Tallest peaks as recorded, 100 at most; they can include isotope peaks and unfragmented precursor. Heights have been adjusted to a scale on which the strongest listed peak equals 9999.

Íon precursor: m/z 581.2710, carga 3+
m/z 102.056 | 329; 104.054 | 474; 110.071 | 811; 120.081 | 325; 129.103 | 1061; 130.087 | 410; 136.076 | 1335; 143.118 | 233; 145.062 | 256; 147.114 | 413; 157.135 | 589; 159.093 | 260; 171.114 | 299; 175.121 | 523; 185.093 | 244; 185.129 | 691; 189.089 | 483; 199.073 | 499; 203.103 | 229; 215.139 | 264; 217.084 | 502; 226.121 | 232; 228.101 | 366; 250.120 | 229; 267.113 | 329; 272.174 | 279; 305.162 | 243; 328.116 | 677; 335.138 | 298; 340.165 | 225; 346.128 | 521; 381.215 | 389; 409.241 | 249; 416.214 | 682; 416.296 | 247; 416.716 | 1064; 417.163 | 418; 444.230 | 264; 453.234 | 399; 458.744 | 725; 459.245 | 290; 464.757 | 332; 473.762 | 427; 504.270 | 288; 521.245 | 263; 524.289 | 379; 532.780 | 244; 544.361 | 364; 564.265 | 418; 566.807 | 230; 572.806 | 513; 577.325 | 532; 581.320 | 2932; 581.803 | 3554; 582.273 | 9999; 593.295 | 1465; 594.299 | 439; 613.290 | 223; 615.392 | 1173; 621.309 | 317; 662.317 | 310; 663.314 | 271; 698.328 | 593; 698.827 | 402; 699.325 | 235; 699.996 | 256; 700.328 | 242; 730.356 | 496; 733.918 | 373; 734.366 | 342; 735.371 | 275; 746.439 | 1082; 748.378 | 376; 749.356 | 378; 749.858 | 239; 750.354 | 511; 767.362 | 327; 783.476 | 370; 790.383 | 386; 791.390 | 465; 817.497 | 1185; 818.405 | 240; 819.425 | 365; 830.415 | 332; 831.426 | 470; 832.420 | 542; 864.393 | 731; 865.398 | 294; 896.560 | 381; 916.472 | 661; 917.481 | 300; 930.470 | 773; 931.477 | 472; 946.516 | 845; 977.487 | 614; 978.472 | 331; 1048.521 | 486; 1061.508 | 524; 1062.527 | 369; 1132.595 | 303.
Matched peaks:
104.054 → M immonium
110.071 → H immonium
120.081 → F immonium
129.103 → y1-H2O
130.087 → y1-NH3
136.076 → Y immonium
145.062 → b2
147.114 → y1
228.101 → b3-H2O
335.138 → int(GNY)
381.215 → y3
593.295 → y5
594.299 → y5 isotope
698.328 → y12++
698.827 → y12++ isotope
699.325 → y12++ 2nd isotope
730.356 → y6
930.470 → y8
931.477 → y8 isotope
1061.508 → y9
Likeliest peptide: GSTTGNYMLSHPDFSK
ID confidence: near certain
Molecular formula: C75H112N20O26S | Monoisotopic mass: 1740.7777 Da | Precursor error: +7.7 ppm | Share of listed intensity explained: 19% | Source protein: Aldehyde dehydrogenase B (DEACI_0771, A0A8S0WW96) | Organism: Acididesulfobacillus acetoxydans

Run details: The sample was prepared from Acididesulfobacillus acetoxydans. Recorded for this sample: strain: DSM 29876; material: cells; medium: anoxic basal medium with glycerol and yeast extract; time: mid-exponential phase; treatment: nitrate as electron acceptor (20 mM nitrate). Digestion was done with trypsin. Precursors were fragmented using HCD; instrument: Orbitrap Exploris 480.